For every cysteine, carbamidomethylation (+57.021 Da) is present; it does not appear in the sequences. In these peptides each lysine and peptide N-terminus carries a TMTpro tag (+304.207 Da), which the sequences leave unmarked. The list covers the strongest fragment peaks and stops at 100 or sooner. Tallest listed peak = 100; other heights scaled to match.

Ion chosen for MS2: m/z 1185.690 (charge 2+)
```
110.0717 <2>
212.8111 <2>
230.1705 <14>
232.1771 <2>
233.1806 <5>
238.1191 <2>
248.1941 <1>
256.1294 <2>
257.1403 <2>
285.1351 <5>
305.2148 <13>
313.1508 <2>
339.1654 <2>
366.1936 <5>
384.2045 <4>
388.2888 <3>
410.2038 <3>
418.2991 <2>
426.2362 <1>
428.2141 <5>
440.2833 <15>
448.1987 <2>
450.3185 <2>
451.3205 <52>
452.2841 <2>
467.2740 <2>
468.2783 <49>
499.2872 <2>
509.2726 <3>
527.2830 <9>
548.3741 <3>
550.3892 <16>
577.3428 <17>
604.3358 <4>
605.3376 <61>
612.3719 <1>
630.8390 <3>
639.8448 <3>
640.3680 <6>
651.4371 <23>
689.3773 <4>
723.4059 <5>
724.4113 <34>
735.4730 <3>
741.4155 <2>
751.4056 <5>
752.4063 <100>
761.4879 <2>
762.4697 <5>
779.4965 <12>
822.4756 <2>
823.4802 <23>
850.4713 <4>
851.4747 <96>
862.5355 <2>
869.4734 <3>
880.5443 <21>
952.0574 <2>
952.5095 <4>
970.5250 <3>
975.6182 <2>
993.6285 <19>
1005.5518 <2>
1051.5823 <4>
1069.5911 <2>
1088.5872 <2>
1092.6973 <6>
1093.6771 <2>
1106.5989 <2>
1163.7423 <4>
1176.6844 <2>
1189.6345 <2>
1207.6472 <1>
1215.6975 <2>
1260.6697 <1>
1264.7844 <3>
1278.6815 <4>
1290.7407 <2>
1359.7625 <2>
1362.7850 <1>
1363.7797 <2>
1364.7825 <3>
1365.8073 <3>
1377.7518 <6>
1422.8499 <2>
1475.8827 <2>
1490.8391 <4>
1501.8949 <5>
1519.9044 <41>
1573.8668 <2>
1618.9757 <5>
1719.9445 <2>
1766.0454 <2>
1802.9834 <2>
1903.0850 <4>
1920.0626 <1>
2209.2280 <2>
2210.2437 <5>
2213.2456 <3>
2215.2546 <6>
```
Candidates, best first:
1. YHFVPGTTAVLTQTVK, firm, 99%
Mods: only the fixed ones | Elemental formula: C98[13C]14H178N22[15N]4O29 | Theoretical neutral mass: 2369.3604 Da | Cleavages seen: 15 of 15 | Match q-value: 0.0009 | From protein: Proteasome subunit beta type-10 (PSMB10, P40306) | Organism: Homo sapiens
Ions assigned: immonium H 110.0717, internal PGT-H2O 238.1191, internal PGT 256.1294, internal HF-CO 257.1403, internal HF 285.1351, whole tag 305.2148, internal HFV 384.2045, internal PGTTA 428.2141, a1 440.2833, y1 451.3205, b1 468.2783, internal PGTTAV 527.2830, y2 550.3892, a2 577.3428, b2 605.3376, b9-H2O^2 630.8390, b9^2 639.8448, y3 651.4371, b10^2 689.3773, a3 724.4113, b3 752.4063, y4-H2O 761.4879, y4-NH3 762.4697, y4 779.4965, a4 823.4802, b4 851.4747, y5-H2O 862.5355, y5 880.5443, y15^2 952.0574, y6-H2O 975.6182, y6 993.6285, b6 1005.5518, b7-H2O 1088.5872, y7 1092.6973, b7 1106.5989, y8 1163.7423, precursor-H2O^2 1176.6844, b8-H2O 1189.6345, b8 1207.6472, b9-H2O 1260.6697, y9 1264.7844, b9 1278.6815, b10 1377.7518, y11 1422.8499, b11 1490.8391, y12-H2O 1501.8949, y12 1519.9044, b12-H2O 1573.8668, y13 1618.9757, b13 1719.9445, y14 1766.0454, b14-H2O 1802.9834, y15 1903.0850, b15 1920.0626

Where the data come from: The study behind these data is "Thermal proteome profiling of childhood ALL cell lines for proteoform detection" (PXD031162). Species sampled: Homo sapiens. Conditions of this sample: material: cells; health: childhood B cell precursor acute lymphoblastic leukemia; extract: soluble protein after heat treatment; fraction: 56. The digestion used trypsin. Instrument and fragmentation method: Q Exactive HF, HCD.